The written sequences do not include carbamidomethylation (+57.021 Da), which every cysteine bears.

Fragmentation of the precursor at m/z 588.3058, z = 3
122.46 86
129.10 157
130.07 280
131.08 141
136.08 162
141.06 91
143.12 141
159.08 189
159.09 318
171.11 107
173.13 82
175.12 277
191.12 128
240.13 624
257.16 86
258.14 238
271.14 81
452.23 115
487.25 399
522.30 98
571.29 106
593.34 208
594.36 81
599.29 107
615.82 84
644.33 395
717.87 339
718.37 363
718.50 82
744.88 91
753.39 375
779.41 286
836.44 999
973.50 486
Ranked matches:
1) GTVAFGSGLHGWAFTVR (99%)
Modifications: none
Share of listed intensity explained: 80%
Bond coverage: 11 of 16
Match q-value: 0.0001
Protein: Elongation factor 2 (ASPBRDRAFT_400991, A0A1L9UWY7)
Position in protein: 196-212
Protein's organism: Aspergillus brasiliensis
Precursor neutral mass: 1761.896 Da
Residues the ladder does not order: G1-T2, S7-L9, F14-V16
Annotated peaks: 131.08 a2; 141.06 b2-H2O; 143.12 internal VA-CO; 159.08 b2; 159.09 Imm-W; 171.11 internal VA; 175.12 y1; 240.13 b3-H2O; 257.16 y2-NH3; 258.14 b3; 487.25 y8^2; 522.30 y4; 593.34 y5; 615.82 y11^2; 644.33 y12^2; 717.87 y13^2; 718.37 y13^2 13C; 753.39 y14^2; 779.41 y6; 836.44 y7; 973.50 y8

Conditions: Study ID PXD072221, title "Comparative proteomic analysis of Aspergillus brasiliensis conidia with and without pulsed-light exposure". The biological material was derived from Aspergillus brasiliensis CBS 101740. Experimental condition: strain: CBS 101740; material: conidia; treatment: untreated control; dose: 0 J/cm2. Proteins were proteolysed with trypsin. Mass spectrometer: Q Exactive HF.